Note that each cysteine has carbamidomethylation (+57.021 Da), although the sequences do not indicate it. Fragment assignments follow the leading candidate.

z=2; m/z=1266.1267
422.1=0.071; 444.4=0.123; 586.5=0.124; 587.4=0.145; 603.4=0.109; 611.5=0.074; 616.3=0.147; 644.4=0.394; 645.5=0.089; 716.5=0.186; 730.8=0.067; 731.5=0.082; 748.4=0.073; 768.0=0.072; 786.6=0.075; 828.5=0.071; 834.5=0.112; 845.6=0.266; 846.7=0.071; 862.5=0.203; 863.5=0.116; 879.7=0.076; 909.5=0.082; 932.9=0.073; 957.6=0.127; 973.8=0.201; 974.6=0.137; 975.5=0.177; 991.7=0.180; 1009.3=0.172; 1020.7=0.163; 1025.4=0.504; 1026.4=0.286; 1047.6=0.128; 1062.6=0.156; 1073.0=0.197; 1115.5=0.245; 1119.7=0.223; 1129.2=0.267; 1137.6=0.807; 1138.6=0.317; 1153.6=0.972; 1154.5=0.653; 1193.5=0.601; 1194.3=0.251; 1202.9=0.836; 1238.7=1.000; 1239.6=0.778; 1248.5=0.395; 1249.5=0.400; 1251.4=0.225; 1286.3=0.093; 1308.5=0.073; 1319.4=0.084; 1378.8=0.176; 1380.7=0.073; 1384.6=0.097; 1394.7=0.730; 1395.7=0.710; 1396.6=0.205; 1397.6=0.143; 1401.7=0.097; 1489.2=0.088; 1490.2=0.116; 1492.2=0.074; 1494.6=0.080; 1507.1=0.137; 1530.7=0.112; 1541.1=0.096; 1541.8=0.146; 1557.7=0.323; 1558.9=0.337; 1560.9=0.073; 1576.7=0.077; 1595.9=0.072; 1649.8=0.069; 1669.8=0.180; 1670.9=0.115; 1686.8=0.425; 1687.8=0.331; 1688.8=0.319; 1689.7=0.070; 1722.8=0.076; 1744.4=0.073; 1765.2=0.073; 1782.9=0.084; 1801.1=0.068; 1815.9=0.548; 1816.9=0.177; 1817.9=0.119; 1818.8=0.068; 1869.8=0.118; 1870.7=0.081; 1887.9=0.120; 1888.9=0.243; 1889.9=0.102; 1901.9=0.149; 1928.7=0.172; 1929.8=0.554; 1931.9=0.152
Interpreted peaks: 603.4 (y6), 716.5 (y7 +L), 845.6 (y8 +E), 974.6 (y9 +E), 1137.6 (y10 +Y), 1378.8 (y12 +IK), 1801.1 (y15 +MYQ), 1887.9 (y16 +S), 1009.3 (y17++ +E), 444.4 (b4), 644.4 (b6 +AE), 731.5 (b7 +S), 862.5 (b8 +M), 1025.4 (b9 +Y), 1153.6 (b10 +Q), 1394.7 (b12 +IK), 1557.7 (b13 +Y), 1686.8 (b14 +E), 1815.9 (b15 +E), 1129.2 (b19++), 828.5 (y8-NH3), 957.6 (y9-NH3), 1119.7 (y10-H2O), 1782.9 (y15-H2O), 1248.5 (b11-H2O), 616.3 (a6), 834.5 (a8), 1669.8 (b14-NH3 or y14), 645.5 (b6 M+1), 846.7 (y8 M+1), 863.5 (b8 M+1), 1026.4 (b9 M+1), 1138.6 (y10 M+1), 1154.5 (b10 M+1), 1395.7 (b12 M+1), 1558.9 (b13 M+1), 1687.8 (b14 M+1), 1816.9 (b15 M+1)
Possible sequences: {"SRAEAESMYQIKYEELQSLAGK": "almost certain"}
Intensity explained: 50%
Bonds covered: 13 of 21
Protein: Keratin, type II cytoskeletal 8 (KRT8, P05787)
Location: 274-295
Taxon: Homo sapiens
Neutral mass: 2530.239 Da
Residues whose order the peaks leave open: S1-E4, I11-K12, Q17-L19, A20-K22

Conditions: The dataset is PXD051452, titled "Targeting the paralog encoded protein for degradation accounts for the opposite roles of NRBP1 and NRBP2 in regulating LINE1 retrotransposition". The biological source of the sample is Homo sapiens. Experimental condition: strain: MCF-7; material: cells; extract: immunoprecipitate, in-gel trypsin digest. Proteins were digested with trypsin. Fragment m/z values are accurate only to about 0.5.